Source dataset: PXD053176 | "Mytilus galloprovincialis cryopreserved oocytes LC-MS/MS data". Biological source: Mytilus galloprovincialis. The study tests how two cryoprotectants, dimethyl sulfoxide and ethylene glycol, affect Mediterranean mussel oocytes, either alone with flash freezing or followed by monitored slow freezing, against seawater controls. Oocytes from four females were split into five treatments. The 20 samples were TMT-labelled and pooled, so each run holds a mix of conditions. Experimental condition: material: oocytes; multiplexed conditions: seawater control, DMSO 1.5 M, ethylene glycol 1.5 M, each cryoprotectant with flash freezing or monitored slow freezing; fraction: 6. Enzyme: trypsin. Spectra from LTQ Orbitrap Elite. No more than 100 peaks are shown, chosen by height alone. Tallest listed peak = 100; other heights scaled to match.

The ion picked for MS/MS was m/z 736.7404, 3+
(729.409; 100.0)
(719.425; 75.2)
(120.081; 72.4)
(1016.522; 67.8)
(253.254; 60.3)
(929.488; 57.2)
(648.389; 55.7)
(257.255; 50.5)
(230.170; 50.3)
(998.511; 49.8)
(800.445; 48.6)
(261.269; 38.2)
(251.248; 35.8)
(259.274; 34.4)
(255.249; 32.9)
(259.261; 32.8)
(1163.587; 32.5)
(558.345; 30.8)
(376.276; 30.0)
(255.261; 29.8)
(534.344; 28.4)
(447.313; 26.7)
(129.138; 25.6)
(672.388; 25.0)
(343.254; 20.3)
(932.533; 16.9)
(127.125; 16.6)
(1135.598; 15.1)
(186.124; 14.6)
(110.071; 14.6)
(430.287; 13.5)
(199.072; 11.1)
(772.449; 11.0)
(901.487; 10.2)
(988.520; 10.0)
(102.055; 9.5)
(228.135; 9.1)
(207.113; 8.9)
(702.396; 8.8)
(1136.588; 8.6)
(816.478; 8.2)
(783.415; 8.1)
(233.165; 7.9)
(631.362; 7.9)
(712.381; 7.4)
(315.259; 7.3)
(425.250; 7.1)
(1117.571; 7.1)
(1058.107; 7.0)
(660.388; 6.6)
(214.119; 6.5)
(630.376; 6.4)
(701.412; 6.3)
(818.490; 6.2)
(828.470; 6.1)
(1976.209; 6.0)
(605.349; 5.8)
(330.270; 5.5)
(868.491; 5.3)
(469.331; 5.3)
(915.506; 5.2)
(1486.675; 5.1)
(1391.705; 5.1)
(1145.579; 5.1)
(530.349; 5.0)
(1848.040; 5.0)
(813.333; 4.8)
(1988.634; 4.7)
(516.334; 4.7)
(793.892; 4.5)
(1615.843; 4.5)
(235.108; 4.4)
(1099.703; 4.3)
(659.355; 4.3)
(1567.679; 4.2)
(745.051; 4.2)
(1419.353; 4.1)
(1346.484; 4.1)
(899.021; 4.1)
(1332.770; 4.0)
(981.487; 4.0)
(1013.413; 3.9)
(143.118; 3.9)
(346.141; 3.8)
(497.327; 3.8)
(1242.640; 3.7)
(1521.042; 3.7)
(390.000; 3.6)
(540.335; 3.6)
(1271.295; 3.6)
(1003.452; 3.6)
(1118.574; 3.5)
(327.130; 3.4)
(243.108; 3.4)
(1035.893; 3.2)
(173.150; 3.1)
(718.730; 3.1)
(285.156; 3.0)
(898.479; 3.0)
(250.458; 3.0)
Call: (tmt)-ISQNGAESFINVANSAK(tmt)
Reliability: 0.99
Runners-up: -
Modified residues: a TMT 6/10/11-plex tag on the N-terminus and a TMT 6/10/11-plex tag on K17
Chemical formula: C90[13C]8H160N24[15N]2O31
Monoisotopic mass: 2207.1952 Da
Error: +1.9 ppm
Bonds covered: 16 of 16
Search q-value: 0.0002
Protein: Hemicentin (MGAL_10B047027, A0A8B6FU41)
Measured neutral mass: 2207.199 Da
Residues whose order the peaks leave open: none
Ions assigned:
* 729.409 = b5
* 719.425 = y5
* 120.081 = immonium F
* 1016.522 = b8
* 929.488 = b7
* 648.389 = y4
* 230.170 = whole tag
* 998.511 = b8-H2O
* 800.445 = b6
* 1163.587 = b9
* 558.345 = b3
* 376.276 = y1
* 534.344 = y3
* 447.313 = y2
* 129.138 = reporter
* 672.388 = b4
* 343.254 = b1
* 932.533 = y7
* 127.125 = reporter
* 1135.598 = a9
* 186.124 = internal NV-CO
* 430.287 = b2
* 772.449 = a6
* 988.520 = a8
* 102.055 = immonium E
* 228.135 = internal IN
* 207.113 = internal SF-CO
* 702.396 = y5-NH3
* 783.415 = b6-NH3
* 631.362 = y4-NH3
* 712.381 = b5-NH3
* 315.259 = a1
* 214.119 = internal NV
* 630.376 = y4-H2O
* 701.412 = y5-H2O
* 818.490 = y6
* 915.506 = y7-NH3
* 1145.579 = b9-H2O
* 530.349 = a3
* 516.334 = y3-H2O
* 235.108 = internal SF
* 540.335 = b3-H2O
* 243.108 = internal QN
* 285.156 = internal NVA